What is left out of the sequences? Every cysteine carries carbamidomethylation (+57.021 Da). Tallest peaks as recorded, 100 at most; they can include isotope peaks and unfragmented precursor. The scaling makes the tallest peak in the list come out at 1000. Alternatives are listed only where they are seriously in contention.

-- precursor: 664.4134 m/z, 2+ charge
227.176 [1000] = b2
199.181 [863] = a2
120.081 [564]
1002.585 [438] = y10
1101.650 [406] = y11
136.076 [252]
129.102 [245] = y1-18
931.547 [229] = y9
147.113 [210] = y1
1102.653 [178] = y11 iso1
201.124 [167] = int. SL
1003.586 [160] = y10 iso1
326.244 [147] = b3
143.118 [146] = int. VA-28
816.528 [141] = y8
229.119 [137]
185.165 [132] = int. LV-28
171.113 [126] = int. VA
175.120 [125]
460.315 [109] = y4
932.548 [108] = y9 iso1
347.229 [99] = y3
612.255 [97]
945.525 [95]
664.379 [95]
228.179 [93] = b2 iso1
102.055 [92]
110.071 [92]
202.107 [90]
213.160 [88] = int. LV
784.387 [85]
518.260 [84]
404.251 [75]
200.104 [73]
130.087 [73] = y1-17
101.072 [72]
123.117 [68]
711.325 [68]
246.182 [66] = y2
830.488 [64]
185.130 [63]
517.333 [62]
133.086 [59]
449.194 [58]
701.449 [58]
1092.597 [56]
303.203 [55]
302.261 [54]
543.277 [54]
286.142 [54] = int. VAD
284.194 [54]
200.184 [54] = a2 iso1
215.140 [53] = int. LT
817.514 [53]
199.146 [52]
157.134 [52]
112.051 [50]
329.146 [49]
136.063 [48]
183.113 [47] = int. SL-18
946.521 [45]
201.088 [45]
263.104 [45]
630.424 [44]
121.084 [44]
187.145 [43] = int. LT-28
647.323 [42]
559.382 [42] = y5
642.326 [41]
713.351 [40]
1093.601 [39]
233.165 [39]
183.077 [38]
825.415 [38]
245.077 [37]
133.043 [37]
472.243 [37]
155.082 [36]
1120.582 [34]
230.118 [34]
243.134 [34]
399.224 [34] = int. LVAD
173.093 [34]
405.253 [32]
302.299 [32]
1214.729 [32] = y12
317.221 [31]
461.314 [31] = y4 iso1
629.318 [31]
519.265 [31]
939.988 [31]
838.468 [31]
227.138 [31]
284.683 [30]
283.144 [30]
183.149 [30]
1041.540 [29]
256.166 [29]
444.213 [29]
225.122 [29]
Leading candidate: ILVADGSLVLTVK
Confidence: 99%
PTMs: none; Formula: C61H110N14O18; Theoretical neutral mass: 1326.8123 Da; Mass error: -0.0 ppm; Bond coverage: 10 of 12; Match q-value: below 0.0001; Protein: Pyruvate kinase (Esi_0349_0012, D7FYR2); Protein positions: 146-158; Precursor neutral mass: 1326.812 Da; Stretches of unproven order: G6-L8
Probable co-eluting peptide: AQEAELAALFDEALLTGVK [z=3] - b2 at 200.104, y3 at 303.203, b3 at 329.146, y4 at 404.251, y5 at 517.333, y6 at 630.424, b7 at 713.351, b8 at 784.387, y9 at 945.525, y10 at 1092.597

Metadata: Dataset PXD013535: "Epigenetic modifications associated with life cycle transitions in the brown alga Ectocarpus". The sample was taken from Ectocarpus siliculosus. The study surveys histone post-translational modifications in the brown alga Ectocarpus by mass spectrometry of gel-purified histones. It combines this census with ChIP-seq and RNA-seq of sporophyte and gametophyte generations to relate histone marks to generation-biased gene expression. The deposited runs are identification runs. Sample conditions: strain: Ec32; material: histones from isolated nuclei; extract: acid-extracted histones, SDS-PAGE gel band, protease digest. Cleaved with trypsin. Which instrument and fragmentation? Q Exactive HF-X and HCD.